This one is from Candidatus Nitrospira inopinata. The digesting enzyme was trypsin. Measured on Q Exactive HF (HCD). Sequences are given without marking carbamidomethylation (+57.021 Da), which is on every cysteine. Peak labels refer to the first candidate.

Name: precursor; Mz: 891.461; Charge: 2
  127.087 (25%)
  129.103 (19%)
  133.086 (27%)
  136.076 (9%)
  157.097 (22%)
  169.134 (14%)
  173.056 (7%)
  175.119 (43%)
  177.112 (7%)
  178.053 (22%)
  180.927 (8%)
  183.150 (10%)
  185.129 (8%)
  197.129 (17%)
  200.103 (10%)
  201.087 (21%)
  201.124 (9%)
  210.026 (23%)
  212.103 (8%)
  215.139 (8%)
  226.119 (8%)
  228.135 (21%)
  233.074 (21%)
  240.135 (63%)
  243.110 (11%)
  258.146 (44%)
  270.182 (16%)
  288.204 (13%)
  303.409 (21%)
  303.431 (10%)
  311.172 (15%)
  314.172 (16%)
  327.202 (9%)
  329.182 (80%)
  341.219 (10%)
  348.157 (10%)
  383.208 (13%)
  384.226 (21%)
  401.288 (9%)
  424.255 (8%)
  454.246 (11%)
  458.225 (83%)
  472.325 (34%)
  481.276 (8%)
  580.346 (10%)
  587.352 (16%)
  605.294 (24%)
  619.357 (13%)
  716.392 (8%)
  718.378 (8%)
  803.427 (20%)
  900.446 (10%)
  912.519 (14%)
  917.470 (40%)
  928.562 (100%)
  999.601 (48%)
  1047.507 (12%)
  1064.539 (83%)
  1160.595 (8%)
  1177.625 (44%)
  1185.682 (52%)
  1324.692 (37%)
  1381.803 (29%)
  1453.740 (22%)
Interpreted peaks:
y1	175.12
y2	288.20
y3	401.29
y4	472.33
y5	587.35
y6	716.39
y7	803.43
y8	917.47
y9	1064.54
y10	1177.63
y11	1324.69
y12	1453.74
b2	258.15
b3	329.18
b4	458.23
b5	605.29
b6	718.38
y8-NH3	900.45
y9-NH3	1047.51
y10-NH3	1160.60
b2-H2O	240.14
b3-H2O	311.17
internal LA	185.13
internal AE	201.09
internal LAE	314.17
internal AEF	348.16
Possible identities: {"(carb)-TLAEFLFNSEDALIR": "fairly high, 90%"}
Chemical formula: C80H124N20O26
Monoisotopic mass: 1780.8996 Da
Backbone bonds with an ion: 13 of 14
From protein: Negative regulator of genetic competence ClpC/MecB (clpC, A0A0S4KTH2)
Location: 554-568